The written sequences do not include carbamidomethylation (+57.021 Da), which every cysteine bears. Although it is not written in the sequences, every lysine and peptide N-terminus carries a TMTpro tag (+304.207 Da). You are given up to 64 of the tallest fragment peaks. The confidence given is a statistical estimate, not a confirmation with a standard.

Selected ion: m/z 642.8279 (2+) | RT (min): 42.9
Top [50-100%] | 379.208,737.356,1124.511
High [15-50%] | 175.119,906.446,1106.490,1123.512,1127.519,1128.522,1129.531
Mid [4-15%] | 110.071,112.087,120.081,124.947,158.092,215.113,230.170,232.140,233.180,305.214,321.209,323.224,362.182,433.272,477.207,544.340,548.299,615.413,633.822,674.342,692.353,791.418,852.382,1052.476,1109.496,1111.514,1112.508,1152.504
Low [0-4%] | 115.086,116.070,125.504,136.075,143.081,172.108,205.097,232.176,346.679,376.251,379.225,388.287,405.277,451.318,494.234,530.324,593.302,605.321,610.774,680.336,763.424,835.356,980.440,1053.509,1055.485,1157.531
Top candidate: QDGSVDFGR, probability 0.99
Modifications: only the fixed ones
Formula: C48[13C]7H86N14[15N]2O19
Monoisotopic mass: 1283.6431 Da
Error: -1.4 ppm
Organism: Homo sapiens
Precursor neutral mass: 1283.641 Da
Residues whose order the peaks leave open: none
Interpreted peaks: y3 at 379.208; y7 at 737.356; b6 at 906.446; y1 at 175.119; immonium F at 120.081; b4 at 692.353; y1-NH3 at 158.092; b2 at 548.299; intact tag at 305.214; y8 at 852.382; y2-NH3 at 215.113; b1 at 433.272; y3-NH3 at 362.182; y2 at 232.140; b4-H2O at 674.342; immonium R-NH3 at 112.087; b5 at 791.418; p-H2O^2+ at 633.822; y4-NH3 at 477.207; a1 at 405.277; y4 at 494.234; y8-NH3 at 835.356; a5 at 763.424; b3 at 605.321; y5 at 593.302; b7 at 1053.509; FG internal at 205.097; y6 at 680.336

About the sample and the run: The origin of the sample is Homo sapiens. The proteins underwent trypsin digestion. Mass spectrometer Orbitrap Exploris 480, fragmentation HCD.